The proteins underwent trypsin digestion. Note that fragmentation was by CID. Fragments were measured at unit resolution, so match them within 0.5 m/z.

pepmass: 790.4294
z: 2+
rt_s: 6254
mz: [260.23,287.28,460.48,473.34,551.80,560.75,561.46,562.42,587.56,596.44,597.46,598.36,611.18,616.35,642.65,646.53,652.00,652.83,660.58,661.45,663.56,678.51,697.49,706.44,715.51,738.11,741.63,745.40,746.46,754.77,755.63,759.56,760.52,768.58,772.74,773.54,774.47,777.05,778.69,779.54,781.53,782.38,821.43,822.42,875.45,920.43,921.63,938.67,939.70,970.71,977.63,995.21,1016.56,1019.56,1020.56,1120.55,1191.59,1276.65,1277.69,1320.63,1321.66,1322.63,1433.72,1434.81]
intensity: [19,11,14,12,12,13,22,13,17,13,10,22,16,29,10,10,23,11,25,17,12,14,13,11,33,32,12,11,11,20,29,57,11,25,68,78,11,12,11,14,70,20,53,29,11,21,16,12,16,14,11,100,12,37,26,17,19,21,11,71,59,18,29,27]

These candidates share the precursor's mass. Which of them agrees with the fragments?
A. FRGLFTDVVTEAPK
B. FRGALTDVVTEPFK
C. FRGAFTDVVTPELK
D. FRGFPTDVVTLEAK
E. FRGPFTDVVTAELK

FRGPFTDVVTAELK, listed as E. Compare the matched b and y ions: 2 for A, 3 for B, 8 for C, 12 for D and 16 for E.

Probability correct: 99%
Fragment assignments: 260.23 (y2); 287.28 (b2-NH3); 460.48 (y4); 561.46 (y5); 660.58 (y6); 678.51 (a6); 706.44 (b6); 759.56 (y7); 760.52 (y7 isotope); 781.53 (parent-H2O 2+); 821.43 (b7); 822.42 (b7 isotope); 920.43 (b8); 1019.56 (b9); 1020.56 (b9 isotope); 1120.55 (b10); 1191.59 (b11); 1276.65 (y12); 1277.69 (y12 isotope); 1320.63 (b12); 1321.66 (b12 isotope); 1433.72 (b13); 1434.81 (b13 isotope)